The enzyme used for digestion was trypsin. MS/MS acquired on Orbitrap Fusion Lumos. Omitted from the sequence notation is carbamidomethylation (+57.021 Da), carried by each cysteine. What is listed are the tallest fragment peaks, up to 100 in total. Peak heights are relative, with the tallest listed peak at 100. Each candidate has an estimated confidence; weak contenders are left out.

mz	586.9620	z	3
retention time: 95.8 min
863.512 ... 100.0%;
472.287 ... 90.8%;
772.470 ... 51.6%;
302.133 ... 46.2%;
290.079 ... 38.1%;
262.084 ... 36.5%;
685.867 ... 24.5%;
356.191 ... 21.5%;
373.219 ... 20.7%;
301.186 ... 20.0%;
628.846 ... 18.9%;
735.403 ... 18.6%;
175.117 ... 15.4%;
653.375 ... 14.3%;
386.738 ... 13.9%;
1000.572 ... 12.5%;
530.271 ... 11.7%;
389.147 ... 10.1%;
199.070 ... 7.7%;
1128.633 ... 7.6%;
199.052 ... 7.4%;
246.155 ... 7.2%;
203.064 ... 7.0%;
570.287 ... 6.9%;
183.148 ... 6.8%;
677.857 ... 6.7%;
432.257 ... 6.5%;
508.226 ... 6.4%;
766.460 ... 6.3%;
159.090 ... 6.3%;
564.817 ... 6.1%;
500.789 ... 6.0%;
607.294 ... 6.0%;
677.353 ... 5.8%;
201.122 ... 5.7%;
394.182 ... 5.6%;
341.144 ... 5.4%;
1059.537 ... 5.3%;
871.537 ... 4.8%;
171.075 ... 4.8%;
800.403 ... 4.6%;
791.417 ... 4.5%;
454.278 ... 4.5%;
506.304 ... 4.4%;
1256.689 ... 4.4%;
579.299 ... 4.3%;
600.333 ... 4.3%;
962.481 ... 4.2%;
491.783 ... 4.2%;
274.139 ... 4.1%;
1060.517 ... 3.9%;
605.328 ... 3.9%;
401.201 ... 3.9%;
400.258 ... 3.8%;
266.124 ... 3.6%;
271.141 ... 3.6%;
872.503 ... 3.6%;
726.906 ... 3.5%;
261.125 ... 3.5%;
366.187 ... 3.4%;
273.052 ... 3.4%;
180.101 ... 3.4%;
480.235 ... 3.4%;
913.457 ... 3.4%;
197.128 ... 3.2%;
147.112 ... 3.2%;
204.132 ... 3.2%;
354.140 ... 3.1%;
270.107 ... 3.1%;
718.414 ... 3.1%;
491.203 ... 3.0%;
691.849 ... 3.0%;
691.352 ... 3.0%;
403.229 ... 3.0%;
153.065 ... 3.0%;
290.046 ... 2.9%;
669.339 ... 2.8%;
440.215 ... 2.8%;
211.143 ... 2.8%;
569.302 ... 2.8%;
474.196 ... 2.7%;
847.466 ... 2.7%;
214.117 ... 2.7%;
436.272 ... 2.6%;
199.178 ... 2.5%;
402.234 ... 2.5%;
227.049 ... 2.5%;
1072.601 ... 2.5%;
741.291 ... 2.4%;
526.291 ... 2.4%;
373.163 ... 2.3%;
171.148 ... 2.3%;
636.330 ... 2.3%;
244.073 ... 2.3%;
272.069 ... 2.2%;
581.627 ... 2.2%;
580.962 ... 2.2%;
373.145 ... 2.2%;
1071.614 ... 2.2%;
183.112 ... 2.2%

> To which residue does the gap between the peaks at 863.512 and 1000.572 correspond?
Gap of 137.060 observed, consistent with residue mass 137.059 for histidine (H).

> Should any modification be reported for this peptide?
No, nothing to report.

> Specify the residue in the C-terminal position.
Arginine, R.

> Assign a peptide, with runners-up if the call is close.
1. CEVNGAGAHPLFAFLR [99%]

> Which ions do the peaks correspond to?
y1+ = 175.117; a2+ = 262.084; GAH internal = 266.124; VNG internal = 271.141; b2-H2O+ = 272.069; b2+ = 290.079; b3+ = 389.147; y7++ = 432.257; y8++ = 500.789; y4+ = 506.304; y10++ = 564.817; parent-H2O+++ = 580.962; y11++ = 600.333; y12++ = 628.846; y5+ = 653.375; y13-NH3++ = 677.353; y13-NH3++ iso1 = 677.857; y13++ = 685.867; y14++ = 735.403; b8-H2O+ = 741.291; y6+ = 766.460; y15-NH3++ = 791.417; y7+ = 863.512; y8+ = 1000.572; y9+ = 1071.614; y10+ = 1128.633; y12+ = 1256.689

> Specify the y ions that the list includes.
y1, y4, y5, y6, y7, y8, y9, y10, y11, y12, y13 and y14.